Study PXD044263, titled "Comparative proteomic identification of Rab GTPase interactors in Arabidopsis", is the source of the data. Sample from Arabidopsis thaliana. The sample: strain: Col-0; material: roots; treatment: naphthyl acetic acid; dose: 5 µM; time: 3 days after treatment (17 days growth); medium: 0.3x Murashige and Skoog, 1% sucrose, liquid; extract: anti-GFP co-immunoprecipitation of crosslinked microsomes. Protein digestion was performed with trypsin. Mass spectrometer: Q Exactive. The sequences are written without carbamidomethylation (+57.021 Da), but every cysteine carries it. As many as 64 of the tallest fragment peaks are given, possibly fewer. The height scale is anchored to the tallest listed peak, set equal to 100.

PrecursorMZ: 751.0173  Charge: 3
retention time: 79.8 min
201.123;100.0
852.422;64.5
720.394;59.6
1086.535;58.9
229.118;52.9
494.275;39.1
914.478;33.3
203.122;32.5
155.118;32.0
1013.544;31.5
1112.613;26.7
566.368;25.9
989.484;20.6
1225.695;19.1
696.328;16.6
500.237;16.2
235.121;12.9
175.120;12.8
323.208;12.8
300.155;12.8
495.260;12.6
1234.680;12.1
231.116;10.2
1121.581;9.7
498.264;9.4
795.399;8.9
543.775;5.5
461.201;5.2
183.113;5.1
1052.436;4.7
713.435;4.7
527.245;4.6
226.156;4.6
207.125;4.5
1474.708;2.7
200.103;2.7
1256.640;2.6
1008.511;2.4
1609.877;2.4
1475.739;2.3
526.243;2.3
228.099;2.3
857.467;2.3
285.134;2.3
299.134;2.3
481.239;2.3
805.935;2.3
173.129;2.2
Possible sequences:
#1 VMFDFHSMGLPHGVSDAFTR [99%]
PTMs: none; Calculated monoisotopic mass: 2250.0350 Da; Share of listed intensity explained: 34%; Cleavages seen: 11 of 19; Precursor neutral mass: 2250.030 Da; Order not shown by the fragments: V1-M2, F3-H6, S7-M8, S15-D16, A17-T19
Fragment matches: 175.120: y1 | 203.122: a2 | 231.116: b2 | 494.275: y4 | 543.775: y10(2+) | 696.328: y6 | 795.399: y7 | 852.422: y8 | 989.484: y9 | 1052.436: b9 | 1086.535: y10 | 1256.640: y12 | 1474.708: y14
Another precursor seems to contribute: DLASGTVGGAAQLVVGHPFDTIK, 3+, precursor 751.73. Ions: 229.118: b2 | 300.155: b3 | 720.394: y6 | 914.478: y8 | 1013.544: y9 | 1112.613: y10 | 1225.695: y11 | 1609.877: y16